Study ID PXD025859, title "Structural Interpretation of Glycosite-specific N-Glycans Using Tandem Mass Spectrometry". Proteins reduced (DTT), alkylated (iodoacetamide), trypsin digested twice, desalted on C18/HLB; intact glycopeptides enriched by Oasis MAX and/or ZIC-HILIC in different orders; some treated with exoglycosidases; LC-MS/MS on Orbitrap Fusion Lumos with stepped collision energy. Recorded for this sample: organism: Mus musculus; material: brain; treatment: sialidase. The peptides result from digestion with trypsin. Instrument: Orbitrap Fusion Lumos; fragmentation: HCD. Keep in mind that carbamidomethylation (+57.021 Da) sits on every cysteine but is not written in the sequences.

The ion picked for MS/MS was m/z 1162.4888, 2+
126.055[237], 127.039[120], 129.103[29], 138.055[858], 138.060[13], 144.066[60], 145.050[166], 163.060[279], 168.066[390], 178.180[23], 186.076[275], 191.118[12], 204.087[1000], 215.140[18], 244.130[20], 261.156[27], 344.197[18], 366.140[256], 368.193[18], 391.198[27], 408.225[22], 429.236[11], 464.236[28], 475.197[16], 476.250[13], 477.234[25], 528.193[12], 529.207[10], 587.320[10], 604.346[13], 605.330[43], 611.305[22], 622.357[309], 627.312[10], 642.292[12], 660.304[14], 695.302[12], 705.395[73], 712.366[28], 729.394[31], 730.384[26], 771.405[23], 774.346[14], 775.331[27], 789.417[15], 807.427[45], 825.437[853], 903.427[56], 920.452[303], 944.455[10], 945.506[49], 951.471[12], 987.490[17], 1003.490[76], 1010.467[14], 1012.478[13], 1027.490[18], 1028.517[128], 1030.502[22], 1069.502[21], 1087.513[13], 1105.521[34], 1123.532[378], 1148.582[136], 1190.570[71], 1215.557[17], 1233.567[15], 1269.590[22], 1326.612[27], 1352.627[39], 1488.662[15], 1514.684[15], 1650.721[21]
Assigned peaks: 129.103 = y1-H2O, 138.055 = oxonium HexNAc fragment, 144.066 = oxonium HexNAc fragment, 168.066 = oxonium HexNAc-2H2O, 186.076 = oxonium HexNAc-H2O, 204.087 = oxonium HexNAc, 244.130 = y2-NH3, 261.156 = y2, 366.140 = oxonium HexHexNAc, 429.236 = b4, 475.197 = y4-NH3, 528.193 = oxonium Hex2HexNAc, 642.292 = b6-H2O, 660.304 = b6, 774.346 = b7, 920.452 = Y0, 1123.532 = Y1, 1269.590 = Y1+Fuc, 1326.612 = Y2, 1488.662 = Y3, 1650.721 = Y4
Sequence: LSVECAN(+1403.51)K, 90%
Modifications: an N-glycan of composition HexNAc3Hex4Fuc1 on N7; Share of listed intensity explained: 53%; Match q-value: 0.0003; Protein match: Synaptophysin (Syp, Q62277); Taxon: Mus musculus; Precursor neutral mass: 2322.963 Da